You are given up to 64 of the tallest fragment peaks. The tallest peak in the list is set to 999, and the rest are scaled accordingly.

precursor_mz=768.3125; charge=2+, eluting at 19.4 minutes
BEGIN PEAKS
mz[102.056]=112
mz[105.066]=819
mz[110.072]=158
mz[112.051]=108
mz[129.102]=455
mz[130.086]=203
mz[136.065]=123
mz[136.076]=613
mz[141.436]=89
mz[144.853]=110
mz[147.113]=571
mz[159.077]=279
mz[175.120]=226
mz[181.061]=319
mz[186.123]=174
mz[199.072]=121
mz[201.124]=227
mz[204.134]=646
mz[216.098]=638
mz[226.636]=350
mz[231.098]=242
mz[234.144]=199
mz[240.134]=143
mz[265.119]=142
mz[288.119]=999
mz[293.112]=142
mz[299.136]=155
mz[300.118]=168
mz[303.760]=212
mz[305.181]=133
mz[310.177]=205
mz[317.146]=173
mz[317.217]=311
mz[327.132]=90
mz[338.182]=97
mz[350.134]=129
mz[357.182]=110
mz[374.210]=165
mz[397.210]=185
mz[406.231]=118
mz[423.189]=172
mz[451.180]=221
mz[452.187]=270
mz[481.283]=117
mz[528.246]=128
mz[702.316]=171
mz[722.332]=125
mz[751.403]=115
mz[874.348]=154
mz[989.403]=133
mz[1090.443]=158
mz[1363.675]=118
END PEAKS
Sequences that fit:
  SQTETDGDSSMSYK	99%
Formula: C60H94N16O29S | Explained intensity: 35% | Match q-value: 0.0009 | Protein match: Caspase drICE (Drice, O01382) | Protein positions: 225-238 | Observed mass: 1534.610 Da | Order taken from the database: S1-Q2, G7-D8
Fragment annotation:
  216.10 b2
  136.08 imm(Y)
  147.11 y1
  129.10 y1-H2O
  310.18 y2
  130.09 y1-NH3
  397.21 y3
  317.15 b3
  702.32 y6
  300.12 b3-NH3
  1090.44 y10
  299.14 b3-H2O
  874.35 y8
  989.40 y9
  528.25 y4
  199.07 b2-NH3
  102.06 imm(E)

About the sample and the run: This one is from Drosophila melanogaster. Recorded for this sample: extract: affinity pull-down. The protease here was trypsin. The spectra come from Q Exactive, and fragmentation was by HCD.